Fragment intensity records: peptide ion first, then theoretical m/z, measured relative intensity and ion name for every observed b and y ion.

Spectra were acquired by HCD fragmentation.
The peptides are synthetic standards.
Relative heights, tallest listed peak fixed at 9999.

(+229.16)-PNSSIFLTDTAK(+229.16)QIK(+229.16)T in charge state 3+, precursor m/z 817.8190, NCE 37
120.07/400 (y1+)
441.27/1999 (b2+)
477.32/3601 (y2+)
528.30/1600 (b3+)
538.37/1600 (y5++)
573.88/1999 (y6++)
590.41/2400 (y3+)
615.33/3200 (b4+)
624.41/9999 (y7++)
681.92/1200 (y8++)
718.47/1600 (y4+)
728.41/4399 (b5+)
732.45/1200 (y9++)
788.99/1200 (y10++)
862.52/1600 (y11++)
867.50/2400 (b12++)
875.48/3601 (b6+)
931.52/1600 (b13++)
962.58/1200 (y13++)
988.07/1600 (b14++)
988.57/2800 (b7+)
1006.10/1200 (y14++)
1204.64/3601 (b9+)
1247.81/1200 (y7+)

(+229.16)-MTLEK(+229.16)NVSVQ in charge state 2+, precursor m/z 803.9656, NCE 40
147.08/3899 (y1+)
246.14/800 (y2+)
361.21/7402 (b1+)
462.26/6000 (b2+)
531.33/3300 (b5++)
575.34/3501 (b3+)
588.35/9999 (b6++)
637.88/4299 (b7++)
681.40/5400 (b8++)
704.39/4699 (b4+)
730.93/600 (b9++)
903.55/1400 (y6+)
1032.59/500 (y7+)
1061.64/300 (b5+)
1145.67/400 (y8+)
1175.69/700 (b6+)
1246.72/600 (y9+)
1274.75/200 (b7+)
1361.79/100 (b8+)

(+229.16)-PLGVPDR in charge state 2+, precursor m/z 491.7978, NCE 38
175.12/9999 (y1+)
327.22/100 (b1+)
387.20/1100 (y3+)
440.31/800 (b2+)
486.27/200 (y4+)
497.33/3300 (b3+)
543.29/800 (y5+)
596.40/3100 (b4+)
656.37/400 (y6+)
808.48/1899 (b6+)

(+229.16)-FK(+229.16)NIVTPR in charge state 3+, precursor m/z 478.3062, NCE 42
175.12/1000 (y1+)
272.17/1500 (y2+)
367.75/1300 (b2++)
373.22/1700 (y3+)
377.24/1100 (b1+)
424.77/9999 (b3++)
472.29/1600 (y4+)
481.32/5600 (b4++)
528.84/500 (y7++)
530.85/2099 (b5++)
585.37/1000 (y5+)
699.41/900 (y6+)
848.54/600 (b3+)
961.62/200 (b4+)

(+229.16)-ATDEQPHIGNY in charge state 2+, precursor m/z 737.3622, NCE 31
296.12/300 (y2+)
301.21/400 (b1+)
353.15/200 (y3+)
402.26/200 (b2+)
466.23/400 (y4+)
504.75/9999 (b7++)
517.28/2500 (b3+)
561.29/1800 (b8++)
589.80/1200 (b9++)
603.29/300 (y5+)
646.32/1700 (b4+)
646.83/1000 (b10++)
700.34/900 (y6+)
774.38/6000 (b5+)
871.44/200 (b6+)
957.44/100 (y8+)
1008.49/600 (b7+)

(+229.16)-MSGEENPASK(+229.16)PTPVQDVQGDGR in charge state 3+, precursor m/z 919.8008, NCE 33
232.14/8998 (y2+)
361.21/2199 (b1+)
404.19/1000 (y4+)
448.24/1000 (b2+)
631.32/5600 (y6+)
634.31/1400 (b4+)
745.39/9999 (b10++)
763.35/2199 (b5+)
813.44/1400 (y13++)
844.44/2600 (b12++)
877.39/4099 (b6+)
941.01/2700 (y16++)
942.50/1700 (b14++)
998.03/1700 (y17++)
1064.04/4399 (b16++)
1070.52/2500 (y10+)
1113.58/800 (b17++)
1177.61/1400 (b18++)
1199.10/1100 (y21++)
1263.63/2300 (b20++)
1268.62/7001 (y12+)
1292.14/1200 (b21++)

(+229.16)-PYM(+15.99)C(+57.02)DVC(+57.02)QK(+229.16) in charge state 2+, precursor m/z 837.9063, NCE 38
376.28/6298 (y1+)
490.29/5097 (b2+)
504.33/3701 (y2+)
664.36/5600 (y3+)
763.43/9999 (y4+)
878.46/3100 (y5+)
912.38/1400 (b5+)
1038.49/2199 (y6+)

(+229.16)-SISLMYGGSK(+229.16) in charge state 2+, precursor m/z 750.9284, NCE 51
317.20/9999 (b1+)
376.28/1100 (y1+)
430.29/4399 (b2+)
463.31/400 (y2+)
517.32/7099 (b3+)
520.33/400 (y3+)
577.35/800 (y4+)
630.40/1400 (b4+)
740.41/300 (y5+)
761.44/400 (b5+)
871.45/200 (y6+)

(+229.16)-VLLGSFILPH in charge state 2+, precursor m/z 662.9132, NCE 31
156.08/1999 (y1+)
253.13/9999 (y2+)
329.24/400 (b1+)
366.21/600 (y3+)
442.32/500 (b2+)
555.41/500 (b3+)
612.43/200 (b4+)
699.46/700 (b5+)
846.53/1899 (b6+)
959.61/2700 (b7+)
1072.70/2700 (b8+)

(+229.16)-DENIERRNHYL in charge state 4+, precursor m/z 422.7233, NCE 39
132.10/2199 (y1+)
295.17/1200 (y2+)
345.20/9999 (b1+)
381.54/2700 (b7+++)
419.56/2800 (b8+++)
465.24/2099 (b9+++)
474.24/5400 (b2+)
493.76/500 (b6++)
494.26/1600 (y7++)
550.80/1700 (y8++)
571.81/700 (b7++)
588.28/5297 (b3+)
607.82/800 (y9++)
628.83/3501 (b8++)
701.37/800 (b4+)
702.37/300 (y5+)
830.41/800 (b5+)